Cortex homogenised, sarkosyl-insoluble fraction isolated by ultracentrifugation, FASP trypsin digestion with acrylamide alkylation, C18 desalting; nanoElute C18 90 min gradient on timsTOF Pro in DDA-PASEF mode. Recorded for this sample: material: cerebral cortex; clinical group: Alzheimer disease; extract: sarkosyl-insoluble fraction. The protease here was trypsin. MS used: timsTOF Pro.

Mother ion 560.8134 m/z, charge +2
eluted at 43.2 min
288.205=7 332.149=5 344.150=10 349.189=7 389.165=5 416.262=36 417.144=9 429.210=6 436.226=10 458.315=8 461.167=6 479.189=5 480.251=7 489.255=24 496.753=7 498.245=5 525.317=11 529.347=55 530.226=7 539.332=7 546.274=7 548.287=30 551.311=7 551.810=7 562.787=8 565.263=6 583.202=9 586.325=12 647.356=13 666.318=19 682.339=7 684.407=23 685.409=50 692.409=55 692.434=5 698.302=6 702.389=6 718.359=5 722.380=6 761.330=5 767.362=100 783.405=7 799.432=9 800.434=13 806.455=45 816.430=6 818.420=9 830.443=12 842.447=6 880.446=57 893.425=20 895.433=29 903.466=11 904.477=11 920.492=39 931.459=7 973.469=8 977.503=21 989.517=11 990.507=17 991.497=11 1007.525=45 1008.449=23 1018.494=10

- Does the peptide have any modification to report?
  None.

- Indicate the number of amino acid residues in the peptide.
  9 residues long.

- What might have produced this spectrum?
  LSNNYLQIR
ID confidence: firm, 99%
Competing matches: none found

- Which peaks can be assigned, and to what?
  288.205 [y2]; 416.262 [y3]; 529.347 [y4]; 692.409 [y5]; 806.455 [y6]; 920.492 [y7]; 1007.525 [y8]; 429.210 [b4]; 903.466 [y7-NH3]; 989.517 [y8-H2O]; 990.507 [y8-NH3]; 551.810 [prec-H2O^2]; 479.189 [int SNNY]; 904.477 [y7-NH3+i]

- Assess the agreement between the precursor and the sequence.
  The calculated m/z comes out at 560.8091, for an error of +7.7 ppm.

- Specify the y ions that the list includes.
  y2, y3, y4, y5, y6, y7 and y8.

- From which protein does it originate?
  Neural cell adhesion molecule 1 (NCAM1, P13591), residues 169 to 177.

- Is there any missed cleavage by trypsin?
  Count: 0.